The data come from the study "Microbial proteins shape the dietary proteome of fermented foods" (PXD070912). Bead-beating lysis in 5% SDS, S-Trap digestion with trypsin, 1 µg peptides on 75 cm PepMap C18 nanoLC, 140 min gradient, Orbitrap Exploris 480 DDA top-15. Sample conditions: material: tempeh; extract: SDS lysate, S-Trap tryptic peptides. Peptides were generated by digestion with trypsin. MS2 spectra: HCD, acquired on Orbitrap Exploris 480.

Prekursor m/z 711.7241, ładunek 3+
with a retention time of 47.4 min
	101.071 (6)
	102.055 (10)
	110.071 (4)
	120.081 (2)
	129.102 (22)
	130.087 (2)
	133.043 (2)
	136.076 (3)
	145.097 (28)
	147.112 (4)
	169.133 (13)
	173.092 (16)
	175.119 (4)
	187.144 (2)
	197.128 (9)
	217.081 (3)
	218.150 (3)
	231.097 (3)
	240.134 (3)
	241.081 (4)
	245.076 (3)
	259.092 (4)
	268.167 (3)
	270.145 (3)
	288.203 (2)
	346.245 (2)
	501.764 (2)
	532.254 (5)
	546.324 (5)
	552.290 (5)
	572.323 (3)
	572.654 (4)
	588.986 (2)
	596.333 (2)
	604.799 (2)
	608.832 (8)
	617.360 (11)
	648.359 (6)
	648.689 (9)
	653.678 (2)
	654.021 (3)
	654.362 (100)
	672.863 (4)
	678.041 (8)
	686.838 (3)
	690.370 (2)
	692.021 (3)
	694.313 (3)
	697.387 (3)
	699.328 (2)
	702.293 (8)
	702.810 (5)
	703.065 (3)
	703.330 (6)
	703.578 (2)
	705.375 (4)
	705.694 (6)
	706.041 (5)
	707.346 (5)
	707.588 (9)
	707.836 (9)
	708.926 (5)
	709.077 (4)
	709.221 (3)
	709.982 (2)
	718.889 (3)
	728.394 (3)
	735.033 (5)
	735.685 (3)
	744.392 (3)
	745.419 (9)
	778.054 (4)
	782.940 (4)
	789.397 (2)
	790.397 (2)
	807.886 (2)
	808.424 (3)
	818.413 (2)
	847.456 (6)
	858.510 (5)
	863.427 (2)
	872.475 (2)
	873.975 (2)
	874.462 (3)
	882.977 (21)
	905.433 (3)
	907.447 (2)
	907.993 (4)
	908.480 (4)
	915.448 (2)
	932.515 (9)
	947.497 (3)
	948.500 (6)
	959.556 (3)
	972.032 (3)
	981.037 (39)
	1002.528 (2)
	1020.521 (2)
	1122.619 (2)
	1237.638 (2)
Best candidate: TAPVAEKAKDYTLQAAEKAK 99%
Calculated mass: 2132.1477 Da; Precursor mass error: +1.3 ppm; Intensity explained: 57%; Bond coverage: 17 of 19; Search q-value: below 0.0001; Neutral mass: 2132.150 Da
What each peak is:
* 101.071 = imm. Q
* 102.055 = imm. E
* 129.102 = y1-H2O+
* 130.087 = y1-NH3+
* 136.076 = imm. Y
* 145.097 = a2+
* 147.112 = y1+
* 173.092 = b2+
* 218.150 = y2+
* 268.167 = int(APV)
* 270.145 = b3+
* 346.245 = y3+
* 546.324 = y5+
* 617.360 = y6+
* 654.362 = y18+++
* 678.041 = y19+++
* 697.387 = b7+
* 706.041 = precursor-NH3+++
* 718.889 = y13++
* 728.394 = y7-NH3+
* 745.419 = y7+
* 782.940 = y14++
* 847.456 = y15++
* 858.510 = y8+
* 873.975 = y16-H2O++
* 874.462 = y16-NH3++
* 882.977 = y16++
* 932.515 = y17++
* 959.556 = y9+
* 972.032 = y18-H2O++
* 981.037 = y18++
* 1122.619 = y10+
* 1237.638 = y11+